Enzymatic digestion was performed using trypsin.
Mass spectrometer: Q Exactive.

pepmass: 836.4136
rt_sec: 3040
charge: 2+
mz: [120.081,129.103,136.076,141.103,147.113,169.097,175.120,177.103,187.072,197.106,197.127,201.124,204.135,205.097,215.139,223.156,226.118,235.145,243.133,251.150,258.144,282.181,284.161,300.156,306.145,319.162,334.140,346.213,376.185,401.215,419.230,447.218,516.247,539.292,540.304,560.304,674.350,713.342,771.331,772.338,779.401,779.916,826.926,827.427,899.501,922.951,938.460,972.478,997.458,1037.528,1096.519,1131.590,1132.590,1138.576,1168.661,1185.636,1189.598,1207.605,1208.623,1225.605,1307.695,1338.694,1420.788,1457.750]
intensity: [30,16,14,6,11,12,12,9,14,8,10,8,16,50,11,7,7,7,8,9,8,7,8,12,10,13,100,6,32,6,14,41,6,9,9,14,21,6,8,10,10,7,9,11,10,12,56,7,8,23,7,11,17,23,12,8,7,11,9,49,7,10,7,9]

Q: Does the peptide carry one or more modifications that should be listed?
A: Yes, list deamidation on N14.

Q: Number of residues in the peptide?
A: Length: 16 residues.

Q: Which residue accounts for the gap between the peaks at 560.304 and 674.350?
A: The peaks are 114.046 apart, matching asparagine (N) with residue mass 114.043.

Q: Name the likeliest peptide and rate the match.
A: FGEISTVTYNLAGN(+0.98)GK
Match probability: 99%
Runners-up: none

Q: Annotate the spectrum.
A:
147.113: y1
204.135: y2
319.162: y3
376.185: y4
560.304: y6
674.350: y7
938.460: y9
1037.528: y10
1138.576: y11
1338.694: y13
205.097: b2
334.140: b3
1225.605: b11
129.103: y1-H2O
516.247: b5-H2O
1207.605: b11-H2O
177.103: a2
306.145: a3
187.072: int. GE
201.124: int. IS
215.139: int. EI-CO
243.133: int. EI
300.156: int. GEI
120.081: immonium F
136.076: immonium Y